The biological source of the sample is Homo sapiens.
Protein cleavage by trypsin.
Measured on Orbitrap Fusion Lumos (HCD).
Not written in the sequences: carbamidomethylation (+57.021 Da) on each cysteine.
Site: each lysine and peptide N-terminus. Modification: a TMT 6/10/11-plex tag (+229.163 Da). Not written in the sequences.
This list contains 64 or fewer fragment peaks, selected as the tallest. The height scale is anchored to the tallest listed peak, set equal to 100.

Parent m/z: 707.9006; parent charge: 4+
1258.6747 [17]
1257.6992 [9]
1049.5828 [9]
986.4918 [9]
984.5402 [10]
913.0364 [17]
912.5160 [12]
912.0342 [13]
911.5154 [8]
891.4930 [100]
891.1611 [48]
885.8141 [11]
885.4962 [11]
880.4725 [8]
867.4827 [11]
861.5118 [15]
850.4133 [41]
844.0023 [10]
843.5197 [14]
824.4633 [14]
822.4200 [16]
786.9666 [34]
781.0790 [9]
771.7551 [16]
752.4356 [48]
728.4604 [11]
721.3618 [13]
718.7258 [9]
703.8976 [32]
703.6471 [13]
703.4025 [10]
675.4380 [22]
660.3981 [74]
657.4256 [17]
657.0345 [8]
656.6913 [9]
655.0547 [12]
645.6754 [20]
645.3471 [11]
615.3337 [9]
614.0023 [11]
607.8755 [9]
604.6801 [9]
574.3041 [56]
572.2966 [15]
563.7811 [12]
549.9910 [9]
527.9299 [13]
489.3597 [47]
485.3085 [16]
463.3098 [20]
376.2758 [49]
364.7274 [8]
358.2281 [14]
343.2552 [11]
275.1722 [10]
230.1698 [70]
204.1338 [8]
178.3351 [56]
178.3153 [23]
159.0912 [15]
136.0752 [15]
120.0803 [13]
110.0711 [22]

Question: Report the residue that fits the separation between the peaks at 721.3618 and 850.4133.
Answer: Difference 129.0515, in line with glutamate (E) (residue mass 129.0426).

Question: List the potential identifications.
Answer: QTDFEHRIPKEQWWLK
Confidence: very strong, 99%

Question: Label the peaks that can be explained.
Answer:
immonium H	110.0711
immonium F	120.0803
immonium W	159.0912
cleaved tag	230.1698
b1+	358.2281
y1+	376.2758
y2+	489.3597
b7-NH3++	563.7811
b7++	572.2966
b3+	574.3041
b11+++	614.0023
b12+++	656.6913
y3-H2O+	657.4256
y11+++	660.3981
y3+	675.4380
y12+++	703.4025
precursor-NH3++++	703.6471
precursor-NH3++++ isotope	703.8976
b13+++	718.7258
b4+	721.3618
y13+++	752.4356
y8++	786.9666
a5+	822.4200
y15+++	824.4633
y9++	843.5197
b5+	850.4133
y4+	861.5118
b11-H2O++	911.5154
y10-NH3++	913.0364
b12++	984.5402

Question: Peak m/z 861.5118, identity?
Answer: Assignment for m/z 861.5118: y4+, i.e. the last 4 residues (WWLK), charge 1+.